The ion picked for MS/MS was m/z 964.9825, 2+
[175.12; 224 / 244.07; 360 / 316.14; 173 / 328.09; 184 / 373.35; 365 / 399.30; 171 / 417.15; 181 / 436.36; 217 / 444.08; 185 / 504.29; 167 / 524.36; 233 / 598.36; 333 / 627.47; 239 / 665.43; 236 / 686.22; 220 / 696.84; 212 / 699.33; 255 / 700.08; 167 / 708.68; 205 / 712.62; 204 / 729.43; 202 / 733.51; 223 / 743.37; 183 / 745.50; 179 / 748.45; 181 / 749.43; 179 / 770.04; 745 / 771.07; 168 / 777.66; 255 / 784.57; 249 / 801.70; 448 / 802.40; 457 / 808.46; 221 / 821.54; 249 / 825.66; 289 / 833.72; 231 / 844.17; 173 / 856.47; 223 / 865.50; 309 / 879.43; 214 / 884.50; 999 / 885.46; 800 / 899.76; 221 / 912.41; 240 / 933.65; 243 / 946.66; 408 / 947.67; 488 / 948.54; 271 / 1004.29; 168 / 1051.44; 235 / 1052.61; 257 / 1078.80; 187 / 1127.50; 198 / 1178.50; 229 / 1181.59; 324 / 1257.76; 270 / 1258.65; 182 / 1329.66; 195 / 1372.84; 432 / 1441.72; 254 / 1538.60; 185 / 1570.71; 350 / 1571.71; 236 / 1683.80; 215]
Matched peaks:
748.45,y6
1257.76,y10
1372.84,y11
1052.61,b9
1181.59,b10
1441.72,b12
1570.71,b13
1683.80,b14
1258.65,y10 M+1
1571.71,b13 M+1
First choice: TVNEIDDHQEFIEIVK [98%]
Elemental formula: C85H133N21O30; Calculated mass: 1927.9527 Da; Error: -1.2 ppm; Explained intensity: 15%; Neutral mass: 1927.950 Da

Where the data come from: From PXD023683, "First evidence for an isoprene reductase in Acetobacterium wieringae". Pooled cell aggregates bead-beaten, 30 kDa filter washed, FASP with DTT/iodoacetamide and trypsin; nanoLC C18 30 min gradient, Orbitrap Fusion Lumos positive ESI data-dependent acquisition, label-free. Experimental condition: organism: enrichment culture (Acetobacterium wieringae and Comamonas sp.); material: cells; medium: H2/bicarbonate minimal medium; treatment: no isoprene; time: 10 days. Proteolysis was carried out with trypsin. The peptide ions were fragmented by HCD; the mass spectrometer was Orbitrap Fusion Lumos. The fragment scans are low resolution (about ±0.5 m/z).